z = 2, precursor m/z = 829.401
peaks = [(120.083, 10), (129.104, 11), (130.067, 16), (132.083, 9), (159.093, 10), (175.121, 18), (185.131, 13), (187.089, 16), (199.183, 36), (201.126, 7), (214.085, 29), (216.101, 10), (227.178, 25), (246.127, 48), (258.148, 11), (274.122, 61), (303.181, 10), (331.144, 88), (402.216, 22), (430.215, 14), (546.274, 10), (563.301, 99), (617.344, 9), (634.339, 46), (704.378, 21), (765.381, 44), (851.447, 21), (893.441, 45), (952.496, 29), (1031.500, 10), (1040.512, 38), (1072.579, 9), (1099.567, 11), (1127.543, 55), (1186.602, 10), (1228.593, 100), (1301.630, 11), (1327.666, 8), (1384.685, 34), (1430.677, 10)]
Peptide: SWGVTSFQMAPQYR (confidence 99%)
Modifications: none
Elemental formula: C75H108N20O21S
Monoisotopic mass: 1656.7719 Da
Intensity explained: 71%
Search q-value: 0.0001
Precursor neutral mass: 1656.787 Da
Order not shown by the fragments: S1-W2, P11-Y13
What each peak is: {"y1 +R": 175.121, "y4 +PQY": 563.301, "y5 +A": 634.339, "y6 +M": 765.381, "y7 +Q": 893.441, "y8 +F": 1040.512, "y9 +S": 1127.543, "y10 +T": 1228.593, "y11 +V": 1327.666, "y12 +G": 1384.685, "b2 +SW": 274.122, "b3 +G": 331.144, "b4 +V": 430.215, "y4-NH3": 546.274, "a2": 246.127, "a4": 402.216, "internal-VT": 201.126, "internal-GVT": 258.148, "imm. F": 120.083, "imm. W": 159.093}
Apparently also in the isolation window: LLEDSFTFSSQVGAR (2+), giving b2 227.178, y3 303.181, y6 617.344, y7 704.378, y8 851.447, y9 952.496, y10 1099.567, y11 1186.602, y12 1301.630, y13 1430.677

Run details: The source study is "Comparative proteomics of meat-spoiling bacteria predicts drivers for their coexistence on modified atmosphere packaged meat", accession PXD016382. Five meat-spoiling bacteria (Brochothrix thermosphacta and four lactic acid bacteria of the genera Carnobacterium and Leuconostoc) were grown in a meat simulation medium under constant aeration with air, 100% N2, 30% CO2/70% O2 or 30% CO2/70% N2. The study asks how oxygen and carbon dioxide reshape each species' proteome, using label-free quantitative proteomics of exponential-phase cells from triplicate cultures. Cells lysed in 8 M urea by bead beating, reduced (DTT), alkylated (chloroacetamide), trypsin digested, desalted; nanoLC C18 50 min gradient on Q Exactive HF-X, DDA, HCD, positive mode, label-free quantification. Experimental condition: material: bacterial cells; medium: meat simulation medium; time: exponential growth phase. The peptides result from digestion with trypsin. Tandem mass spectra were obtained on Q Exactive HF-X by means of HCD fragmentation.